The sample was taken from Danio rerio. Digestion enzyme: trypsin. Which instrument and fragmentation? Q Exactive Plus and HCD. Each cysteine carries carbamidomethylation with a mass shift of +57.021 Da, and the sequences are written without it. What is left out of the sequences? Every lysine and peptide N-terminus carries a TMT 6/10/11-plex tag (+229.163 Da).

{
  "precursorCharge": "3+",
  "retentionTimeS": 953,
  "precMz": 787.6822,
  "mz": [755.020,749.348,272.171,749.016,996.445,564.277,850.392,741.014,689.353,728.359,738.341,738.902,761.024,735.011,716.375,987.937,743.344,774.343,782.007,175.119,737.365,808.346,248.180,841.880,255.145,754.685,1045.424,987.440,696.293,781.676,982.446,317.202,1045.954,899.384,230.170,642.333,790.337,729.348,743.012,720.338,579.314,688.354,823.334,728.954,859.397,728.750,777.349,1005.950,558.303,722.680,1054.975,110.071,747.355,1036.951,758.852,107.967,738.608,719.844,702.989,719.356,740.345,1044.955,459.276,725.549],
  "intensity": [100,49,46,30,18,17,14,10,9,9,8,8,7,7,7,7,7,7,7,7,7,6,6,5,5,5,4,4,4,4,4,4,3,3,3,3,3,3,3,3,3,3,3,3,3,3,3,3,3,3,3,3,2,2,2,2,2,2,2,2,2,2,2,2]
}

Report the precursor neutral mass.
2360.025 Da, found by subtracting 1.00728 from the m/z and multiplying the difference by 3.

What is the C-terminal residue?
Arginine (R)

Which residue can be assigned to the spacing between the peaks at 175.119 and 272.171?
Gap of 97.052 observed, consistent with residue mass 97.053 for proline (P).

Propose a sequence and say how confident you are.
{"SAAAADRERGS[Phospho]GDEDYEPR": 0.99}

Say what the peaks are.
y1	175.119
y2	272.171
y4	564.277
y6	808.346
y13²⁺	823.334
b1	317.202
b3	459.276
b6	716.375
b9²⁺	579.314
b13²⁺	777.349
b15²⁺	899.384
y2-NH3	255.145
y6-H2O	790.337
y12-H3PO4²⁺	696.293
y13-H3PO4²⁺	774.343
b11-H3PO4²⁺	642.333
b13-H3PO4²⁺	728.359
b15-H3PO4²⁺	850.392
b17-H3PO4²⁺	996.445
precursor-H3PO4³⁺	755.020
precursor-H2O³⁺	781.676
precursor-NH3³⁺	782.007
intact tag	230.170

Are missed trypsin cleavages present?
2 left uncut: after R7 and R9.